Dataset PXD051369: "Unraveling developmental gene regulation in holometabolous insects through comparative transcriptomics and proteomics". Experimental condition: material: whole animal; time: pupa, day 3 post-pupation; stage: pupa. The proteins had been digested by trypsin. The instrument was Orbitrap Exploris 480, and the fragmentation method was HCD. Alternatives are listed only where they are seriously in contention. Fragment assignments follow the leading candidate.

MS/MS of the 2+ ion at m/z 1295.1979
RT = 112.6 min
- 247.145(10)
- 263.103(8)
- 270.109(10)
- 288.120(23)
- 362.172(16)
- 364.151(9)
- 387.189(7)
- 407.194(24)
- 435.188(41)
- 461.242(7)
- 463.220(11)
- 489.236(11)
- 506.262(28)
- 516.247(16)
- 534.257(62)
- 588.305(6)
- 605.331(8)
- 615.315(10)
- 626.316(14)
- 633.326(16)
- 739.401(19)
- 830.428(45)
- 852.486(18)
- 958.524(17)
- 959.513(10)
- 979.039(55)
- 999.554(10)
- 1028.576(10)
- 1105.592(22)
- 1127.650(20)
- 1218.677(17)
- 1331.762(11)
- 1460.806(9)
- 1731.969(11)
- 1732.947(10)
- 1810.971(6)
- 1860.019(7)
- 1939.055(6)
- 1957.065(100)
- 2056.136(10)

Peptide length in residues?
The peptide has 25 residues.

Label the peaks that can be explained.
y8 830.428, y9 +K 958.524, y10 +F 1105.592, y11 +I 1218.677, y12 +I 1331.762, y13 +E 1460.806, y16 +GTL 1731.969, y18 +GA 1860.019, y19 +P 1957.065, y19^2 979.039, y20 +V 2056.136, y20^2 1028.576, b3 +ATD 288.120, b4 +F 435.188, b5 +V 534.257, b6 +V 633.326, y19-H2O 1939.055, b3-H2O 270.109, b5-H2O 516.247, b6-H2O 615.315, a4 407.194, a5 506.262, a6 605.331, internal FV 247.145, internal DF 263.103, internal DFV 362.172, internal TDF 364.151, internal DFVV 461.242, internal TDFV 463.220

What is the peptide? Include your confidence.
ATDFVVPGAGTLEIIFKPESGEAIK
Certainty: near certain, 99%

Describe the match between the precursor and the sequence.
m/z calculated: 1295.1942. Resulting error: +2.9 ppm.

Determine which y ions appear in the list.
y8, y9, y10, y11, y12, y13, y16, y18, y19 and y20.

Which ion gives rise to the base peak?
At m/z 1957.065: y19, corresponding to the last 19 residues (PGAGTLEIIFKPESGEAIK), charge 1+.